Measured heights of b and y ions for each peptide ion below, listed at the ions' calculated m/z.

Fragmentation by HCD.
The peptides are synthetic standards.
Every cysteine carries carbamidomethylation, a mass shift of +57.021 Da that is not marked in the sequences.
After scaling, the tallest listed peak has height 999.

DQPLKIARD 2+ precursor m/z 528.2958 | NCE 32
244.093 310 b2
301.685 20 y5^2
341.146 40 b3
358.227 40 y6^2
361.183 80 y3
406.753 999 y7^2
454.230 10 b4
461.777 200 b8^2
470.782 80 y8^2
474.267 200 y4
602.362 250 y5
715.446 110 y6
812.499 669 y7

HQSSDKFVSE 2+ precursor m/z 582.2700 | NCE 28
148.060 749 y1
235.092 819 y2
266.125 689 b2
334.161 130 y3
415.693 360 b7^2
465.227 999 b8^2
508.743 430 b9^2
513.741 100 y9^2
555.216 150 b5
609.324 90 y5
683.311 260 b6
811.383 60 y7
830.379 170 b7
898.415 619 y8
929.448 480 b8
1016.480 120 b9
1026.474 160 y9

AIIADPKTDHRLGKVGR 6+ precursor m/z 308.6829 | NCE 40
175.119 779 y1
185.128 240 b2
232.140 999 y2
298.213 30 b3
308.195 80 y8^3
331.209 799 y3
355.216 40 b7^2
393.259 140 y7^2
459.304 80 y4
461.788 480 y8^2
516.325 210 y5
519.302 20 y9^2
539.314 10 b15^3
569.826 50 y10^2
629.409 240 y6
633.873 50 y11^2

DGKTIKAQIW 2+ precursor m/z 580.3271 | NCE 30
173.056 30 b2
205.097 999 y1
301.151 170 b3
318.181 440 y2
357.711 10 b7^2
402.198 250 b4
421.740 180 b8^2
446.240 20 y3
478.282 390 b9^2
494.303 130 y8^2
515.282 340 b5
517.277 40 y4
522.814 190 y9^2
643.377 80 b6
645.372 230 y5
714.414 90 b7
758.456 190 y6
842.473 410 b8
859.504 360 y7
955.557 350 b9